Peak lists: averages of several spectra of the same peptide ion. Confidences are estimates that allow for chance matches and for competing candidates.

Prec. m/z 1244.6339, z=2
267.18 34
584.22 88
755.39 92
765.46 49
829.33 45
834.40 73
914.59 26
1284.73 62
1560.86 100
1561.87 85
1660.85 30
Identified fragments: 765.46 = y(6), 1284.73 = y(10), 1560.86 = y(12), 829.33 = b(8), 584.22 = b(6)-NH3, 1561.87 = y(12) iso1
Candidate sequences:
1) NSTANLDLVFELYDQYLTLQK (prob. 60%)

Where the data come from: Sample: Zea mays. Which fragmentation method? HCD. Fragment masses are of low resolution, good to about 0.5 m/z.